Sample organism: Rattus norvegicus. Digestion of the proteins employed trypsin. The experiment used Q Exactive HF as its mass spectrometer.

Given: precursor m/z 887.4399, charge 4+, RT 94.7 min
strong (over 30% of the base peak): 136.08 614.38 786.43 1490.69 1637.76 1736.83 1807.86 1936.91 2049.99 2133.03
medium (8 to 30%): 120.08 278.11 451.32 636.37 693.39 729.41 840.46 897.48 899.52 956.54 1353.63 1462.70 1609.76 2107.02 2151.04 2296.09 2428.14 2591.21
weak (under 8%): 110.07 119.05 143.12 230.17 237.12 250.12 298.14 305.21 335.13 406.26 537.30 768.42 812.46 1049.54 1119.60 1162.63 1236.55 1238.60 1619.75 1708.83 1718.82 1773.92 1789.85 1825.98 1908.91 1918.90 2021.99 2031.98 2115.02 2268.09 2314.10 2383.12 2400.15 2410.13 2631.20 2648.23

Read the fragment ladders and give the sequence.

Since the precursor at m/z 887.4399 has charge 4+, its neutral mass is 3545.730 Da.

y series, C-terminal end first, starting from the mass of water plus a proton (19.018):
y1 451.32: +432.30 = K(+304.21)
y2 614.38: +163.06 = Y
y3 729.41: +115.03 = D
y4 786.43: +57.02 = G
y5 899.52: +113.09 = L/I
y6 956.54: +57.02 = G
y7 1119.60: +163.06 = Y
From the end of the y ladder to the whole peptide (MH+): 2427.14 = residues left unassigned

b ladder from the N-terminus, baseline proton = 1.007:
b1 406.26: +405.25 = T with the terminal +304.21
b2 537.30: +131.04 = M
b3 636.37: +99.07 = V
b4 693.39: +57.02 = G
b5 840.46: +147.07 = F
b6 897.48: +57.02 = G
b 1238.60: +341.12 = residues left unassigned
b 1353.63: +115.03 = D
b 1490.69: +137.06 = H
b 1637.76: +147.07 = F
b 1736.83: +99.07 = V
b 1807.86: +71.03 = A
b 1936.91: +129.05 = E
b 2049.99: +113.08 = L/I
b 2151.04: +101.05 = T
b 2314.10: +163.06 = Y
b 2428.14: +114.04 = N
b 2591.21: +163.07 = Y
b 2648.23: +57.02 = G

Result: [+304.2071]-TMVGFG[341.12]DHFVAELTYNYGLGDYK[+304.2071], incomplete where a mass is shown. L stands for leucine or isoleucine, which have the same mass.

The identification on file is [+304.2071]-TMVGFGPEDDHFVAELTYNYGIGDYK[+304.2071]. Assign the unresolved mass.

The gap of 341.12 is PED, calculated 341.122.
Peptide mass: 3545.731 Da (calculated).

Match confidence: very high, 99%
Fragment assignments: 1936.91 b15, 786.43 y4, 2133.03 b17-H2O, 136.08 imm. Y, 1736.83 b13, 1807.86 b14, 1637.76 b12, 2049.99 b16, 1490.69 b11, 614.38 y2, 451.32 y1, 2151.04 b17, 2428.14 b19, 956.54 y6, 729.41 y3, 1462.70 a11, 693.39 b4, 2591.21 b20, 840.46 b5, 1609.76 a12, 1353.63 b10, 278.11 YN internal, 897.48 b6, 636.37 b3, 120.08 imm. F, 899.52 y5, 2296.09 b18-H2O, 1908.91 a15, 110.07 imm. H, 2631.20 b21-NH3, 2648.23 b21, 2410.13 b19-H2O, 2021.99 a16, 537.30 b2, 1238.60 b9, 1708.83 a13, 1119.60 y7, 768.42 y4-H2O, 1918.90 b15-H2O, 250.12 YN-CO internal, 2031.98 b16-H2O, 1718.82 b13-H2O, 2314.10 b18, 335.13 NYG internal, 305.21 tag ion, 406.26 b1, 1789.85 b14-H2O, 2400.15 a19, 1619.75 b12-H2O, 812.46 a5